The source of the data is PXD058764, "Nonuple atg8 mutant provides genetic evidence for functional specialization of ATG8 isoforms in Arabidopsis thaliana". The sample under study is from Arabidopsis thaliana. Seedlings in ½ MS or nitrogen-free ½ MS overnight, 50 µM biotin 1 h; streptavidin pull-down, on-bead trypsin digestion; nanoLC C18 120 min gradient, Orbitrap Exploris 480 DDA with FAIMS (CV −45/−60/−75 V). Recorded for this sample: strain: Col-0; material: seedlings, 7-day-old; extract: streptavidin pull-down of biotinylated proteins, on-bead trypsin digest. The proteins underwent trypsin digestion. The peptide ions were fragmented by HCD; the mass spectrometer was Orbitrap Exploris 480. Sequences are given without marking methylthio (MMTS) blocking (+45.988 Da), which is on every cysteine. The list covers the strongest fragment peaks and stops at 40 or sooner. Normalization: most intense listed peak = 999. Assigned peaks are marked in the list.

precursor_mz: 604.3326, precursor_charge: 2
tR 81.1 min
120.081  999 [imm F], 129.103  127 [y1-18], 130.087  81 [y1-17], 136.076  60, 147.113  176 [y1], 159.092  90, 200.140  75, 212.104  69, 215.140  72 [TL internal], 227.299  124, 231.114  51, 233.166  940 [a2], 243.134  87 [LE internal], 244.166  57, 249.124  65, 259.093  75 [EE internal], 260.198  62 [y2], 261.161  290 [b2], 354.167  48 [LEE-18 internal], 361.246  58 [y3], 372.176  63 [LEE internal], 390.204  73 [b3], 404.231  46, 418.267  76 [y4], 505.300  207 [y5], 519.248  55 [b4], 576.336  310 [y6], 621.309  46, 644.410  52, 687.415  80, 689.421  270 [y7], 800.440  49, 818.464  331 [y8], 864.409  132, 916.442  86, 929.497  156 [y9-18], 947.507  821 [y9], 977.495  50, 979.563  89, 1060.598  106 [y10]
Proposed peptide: FLEELASGTLK - 99%
Mods: none
Molecular formula: C55H90N12O18
Theoretical neutral mass: 1206.6496 Da
Error: +0.9 ppm
Intensity explained: 82%
Backbone bonds with an ion: 10 of 10
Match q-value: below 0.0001
Neutral mass: 1206.651 Da